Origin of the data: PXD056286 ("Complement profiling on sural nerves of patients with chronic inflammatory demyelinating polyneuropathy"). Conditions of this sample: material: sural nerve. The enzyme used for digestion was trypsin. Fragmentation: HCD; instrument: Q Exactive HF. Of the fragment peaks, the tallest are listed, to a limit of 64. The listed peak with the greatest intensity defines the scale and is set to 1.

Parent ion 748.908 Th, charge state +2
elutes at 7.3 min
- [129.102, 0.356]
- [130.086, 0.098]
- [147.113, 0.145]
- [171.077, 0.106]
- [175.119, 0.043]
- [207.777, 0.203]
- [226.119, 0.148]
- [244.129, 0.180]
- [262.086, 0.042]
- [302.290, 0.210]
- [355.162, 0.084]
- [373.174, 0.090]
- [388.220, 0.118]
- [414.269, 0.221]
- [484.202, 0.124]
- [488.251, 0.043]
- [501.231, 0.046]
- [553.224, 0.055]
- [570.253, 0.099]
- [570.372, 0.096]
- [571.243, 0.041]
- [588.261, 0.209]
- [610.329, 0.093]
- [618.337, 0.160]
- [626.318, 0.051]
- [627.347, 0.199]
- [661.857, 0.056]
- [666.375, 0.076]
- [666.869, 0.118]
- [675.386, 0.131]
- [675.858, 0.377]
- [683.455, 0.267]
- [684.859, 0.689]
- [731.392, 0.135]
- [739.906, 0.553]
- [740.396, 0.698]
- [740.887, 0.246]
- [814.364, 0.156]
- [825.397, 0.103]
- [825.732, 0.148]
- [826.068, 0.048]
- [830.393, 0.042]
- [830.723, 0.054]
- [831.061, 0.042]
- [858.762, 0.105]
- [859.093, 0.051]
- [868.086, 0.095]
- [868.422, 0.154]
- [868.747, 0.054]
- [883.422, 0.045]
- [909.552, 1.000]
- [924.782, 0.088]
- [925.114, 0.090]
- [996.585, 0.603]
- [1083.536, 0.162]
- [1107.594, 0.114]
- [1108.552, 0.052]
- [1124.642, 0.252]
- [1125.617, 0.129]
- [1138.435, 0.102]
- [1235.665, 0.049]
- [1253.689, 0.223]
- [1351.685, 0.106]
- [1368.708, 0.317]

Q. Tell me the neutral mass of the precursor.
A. 1495.801 Da, obtained as 2 × (m/z − 1.00728).

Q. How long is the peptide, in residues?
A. The peptide has 13 residues.

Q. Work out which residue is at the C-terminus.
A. Lysine (K)

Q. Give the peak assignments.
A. 147.113 y1 +K; 414.269 y4 +PAV; 570.372 y5 +R; 683.455 y6 +L; 909.552 y8 +PE; 996.585 y9 +S; 1124.642 y10 +Q; 1253.689 y11 +E; 627.347 y11^2; 1368.708 y12 +D; 684.859 y12^2; 244.129 b2 +KD; 373.174 b3 +E; 501.231 b4 +Q; 588.261 b5 +S; 814.364 b7 +PE; 1083.536 b9 +LR; 626.318 b11^2 +PA; 675.858 b12^2 +V; 129.102 y1-H2O; 130.086 y1-NH3; 1235.665 y11-H2O; 618.337 y11-H2O^2; 1351.685 y12-NH3; 226.119 b2-H2O; 355.162 b3-H2O; 484.202 b4-NH3; 570.253 b5-H2O; 571.243 b5-NH3; 739.906 parent-H2O^2; 740.396 parent-NH3^2

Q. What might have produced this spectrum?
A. KDEQSPELRPAVK 0.99

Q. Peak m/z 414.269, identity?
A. The signal at m/z 414.269 is annotated y4: the last 4 residues (PAVK), charge 1+.

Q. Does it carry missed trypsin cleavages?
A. The sequence shows 1: after K1.

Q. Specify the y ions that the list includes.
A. y1, y4, y5, y6, y8, y9, y10, y11 and y12.

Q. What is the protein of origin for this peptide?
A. Isoform L-MPZ of Myelin protein P0 (MPZ, P25189-2), residues 278 to 290.